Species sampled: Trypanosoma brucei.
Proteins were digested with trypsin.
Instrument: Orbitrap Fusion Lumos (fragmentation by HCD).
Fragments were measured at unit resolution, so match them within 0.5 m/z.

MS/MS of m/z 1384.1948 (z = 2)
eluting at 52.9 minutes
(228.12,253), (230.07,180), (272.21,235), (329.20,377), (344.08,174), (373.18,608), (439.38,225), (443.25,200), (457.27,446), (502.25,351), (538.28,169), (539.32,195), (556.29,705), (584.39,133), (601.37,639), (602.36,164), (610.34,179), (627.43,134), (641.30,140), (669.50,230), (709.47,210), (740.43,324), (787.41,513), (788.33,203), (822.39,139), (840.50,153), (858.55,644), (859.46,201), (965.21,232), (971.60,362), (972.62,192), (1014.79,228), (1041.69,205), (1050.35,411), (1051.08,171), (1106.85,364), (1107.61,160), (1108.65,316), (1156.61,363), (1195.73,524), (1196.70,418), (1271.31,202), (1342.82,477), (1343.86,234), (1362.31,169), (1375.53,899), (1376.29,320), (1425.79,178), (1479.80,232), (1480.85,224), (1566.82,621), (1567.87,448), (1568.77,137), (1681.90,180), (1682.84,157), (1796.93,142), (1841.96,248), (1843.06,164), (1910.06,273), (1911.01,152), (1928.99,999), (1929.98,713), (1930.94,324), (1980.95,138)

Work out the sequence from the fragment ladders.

The precursor appears at m/z 1384.1948 with charge 2+; its neutral mass is 2766.375 Da.

Stepping through the y ions from the C-terminus, beginning from water plus a proton (19.018):
y2 272.21: +253.19 = maybe P + R; order not shown
y3 373.18: +100.97 = T
y4 502.25: +129.07 = E
y5 601.37: +99.12 = V
y6 787.41: +186.04 = W
y7 858.55: +71.14 = A
y8 971.60: +113.05 = L/I
y9 1108.65: +137.05 = H
y10 1195.73: +87.08 = S
y11 1342.82: +147.09 = F
y12 1479.80: +136.98 = H
y13 1566.82: +87.02 = S
y14 1681.90: +115.08 = D
y15 1841.96: +160.06 = C(+57.02)
y16 1928.99: +87.03 = S
Intact peptide (MH+) less the final y ion: 838.39 = a stretch that the mass alone does not identify

Stepping through the b ions from the N-terminus, beginning from a proton (1.007):
b2 228.12: +227.11 = maybe A + R, or K/Q + V, or L/I + N; order not shown
b3 329.20: +101.08 = T
b4 457.27: +128.07 = K/Q
b5 556.29: +99.02 = V
b6 669.50: +113.21 = L/I
b7 740.43: +70.93 = A
b ion 1425.79: +685.36 = a stretch that the mass alone does not identify
b ion 1796.93: +371.14 = a stretch that the mass alone does not identify
b ion 1910.06: +113.13 = L/I
b ion 1980.95: +70.89 = A

b 740.43 plus y 1928.99 differs from the neutral mass plus two protons by 98.97 = V

From these steps alone: <gap 227.11>T(K/Q)VLAVSC[Carbamidomethyl]DSHFSHLAWVET<gap 253.19>. Read L as L or I.

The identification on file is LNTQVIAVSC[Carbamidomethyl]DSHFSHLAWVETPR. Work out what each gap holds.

227.11 = LN (calculated 227.127)
253.19 = PR (calculated 253.154)
The whole peptide comes to 2766.355 Da, against 2766.375 measured.

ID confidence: very high, 99%
Peak assignments: 228.12: b2, 272.21: y2, 329.20: b3, 373.18: y3, 439.38: b4-H2O, 457.27: b4, 502.25: y4, 538.28: b5-H2O, 539.32: b5-NH3, 556.29: b5, 584.39: y5-NH3, 601.37: y5, 602.36: y5 isotope, 669.50: b6, 740.43: b7, 787.41: y6, 788.33: y6 isotope, 840.50: y7-H2O, 858.55: y7, 859.46: y7 isotope, 965.21: y16^2+, 971.60: y8, 972.62: y8 isotope, 1014.79: y17^2+, 1050.35: y18^2+, 1106.85: y19^2+, 1108.65: y9, 1195.73: y10, 1196.70: y10 isotope, 1342.82: y11, 1343.86: y11 isotope, 1375.53: prec-H2O^2+, 1425.79: b13, 1479.80: y12, 1480.85: y12 isotope, 1566.82: y13, 1567.87: y13 isotope, 1681.90: y14, 1682.84: y14 isotope, 1796.93: b16, 1841.96: y15, 1843.06: y15 isotope, 1910.06: b17, 1911.01: b17 isotope, 1928.99: y16, 1929.98: y16 isotope, 1980.95: b18